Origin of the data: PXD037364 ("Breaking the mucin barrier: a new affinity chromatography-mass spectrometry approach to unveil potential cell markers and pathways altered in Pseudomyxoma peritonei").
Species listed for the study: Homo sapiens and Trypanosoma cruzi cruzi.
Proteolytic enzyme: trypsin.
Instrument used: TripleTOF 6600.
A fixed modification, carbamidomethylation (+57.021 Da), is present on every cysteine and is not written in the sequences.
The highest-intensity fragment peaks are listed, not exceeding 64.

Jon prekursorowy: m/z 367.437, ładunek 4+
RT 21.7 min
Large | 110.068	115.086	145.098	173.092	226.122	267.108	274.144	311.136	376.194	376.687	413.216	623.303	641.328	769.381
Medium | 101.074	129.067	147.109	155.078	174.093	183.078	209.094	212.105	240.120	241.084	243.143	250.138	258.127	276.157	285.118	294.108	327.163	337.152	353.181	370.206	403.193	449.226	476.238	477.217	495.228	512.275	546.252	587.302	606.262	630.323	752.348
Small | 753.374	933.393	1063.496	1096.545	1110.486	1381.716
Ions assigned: y2 276.157; y3 413.216; y4 512.275; y5 641.328; y6 769.381; y9 1096.545; b2 173.092; b3 274.144; y5-H2O 623.303; y6-NH3 752.348; y6-H2O^2 376.194; y6-NH3^2 376.687; y8-NH3^2 476.238; b4-H2O 353.181; a2 145.098; int PQ 226.122; int HE 267.108
Best candidate: TATPQQAQEVHEK - 0.99
Modifications: none; Backbone bonds with an ion: 8 of 12; Organism: Homo sapiens; Precursor neutral mass: 1465.719 Da